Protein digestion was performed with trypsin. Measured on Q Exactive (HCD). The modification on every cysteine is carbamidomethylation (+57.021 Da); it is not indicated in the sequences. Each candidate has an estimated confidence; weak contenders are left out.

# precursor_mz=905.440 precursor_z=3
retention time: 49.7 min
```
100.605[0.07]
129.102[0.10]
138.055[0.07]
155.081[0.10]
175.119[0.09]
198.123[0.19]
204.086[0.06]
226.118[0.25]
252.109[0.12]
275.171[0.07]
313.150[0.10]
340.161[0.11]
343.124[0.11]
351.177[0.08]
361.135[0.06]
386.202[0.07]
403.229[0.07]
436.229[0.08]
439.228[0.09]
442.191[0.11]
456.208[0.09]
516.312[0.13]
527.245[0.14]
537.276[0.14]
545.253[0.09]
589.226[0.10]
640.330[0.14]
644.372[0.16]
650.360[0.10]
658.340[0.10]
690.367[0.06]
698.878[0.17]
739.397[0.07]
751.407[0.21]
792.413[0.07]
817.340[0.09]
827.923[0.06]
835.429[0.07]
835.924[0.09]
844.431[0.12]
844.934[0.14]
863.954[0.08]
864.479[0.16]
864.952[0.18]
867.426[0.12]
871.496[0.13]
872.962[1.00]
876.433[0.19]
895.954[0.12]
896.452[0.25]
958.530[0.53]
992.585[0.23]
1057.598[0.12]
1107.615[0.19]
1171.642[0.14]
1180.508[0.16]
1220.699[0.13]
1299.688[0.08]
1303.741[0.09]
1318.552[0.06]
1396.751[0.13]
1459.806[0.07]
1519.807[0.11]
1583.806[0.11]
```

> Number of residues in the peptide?
Residue count: 26.

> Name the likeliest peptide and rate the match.
SN[+0.9840]GTIALVDDSEDPGANVSNIQLQQK
Probability: 0.95
Lower-ranked matches: none

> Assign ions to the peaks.
129.102 = y1-H2O | 226.118 = internal PGA | 275.171 = y2 | 340.161 = internal PGAN | 343.124 = b4-H2O | 361.135 = b4 | 386.202 = y3-NH3 | 403.229 = y3 | 439.228 = internal PGANV | 456.208 = b5-H2O | 516.312 = y4 | 527.245 = b6-H2O | 545.253 = b6 | 640.330 = b7-H2O | 644.372 = y5 | 650.360 = y12++ | 658.340 = b7 | 690.367 = y13-NH3++ | 698.878 = y13++ | 739.397 = b8-H2O | 871.496 = y7 | 876.433 = y25+++ | 958.530 = y8 | 1057.598 = y9 | 1171.642 = y10 | 1299.688 = y12 | 1318.552 = b13 | 1396.751 = y13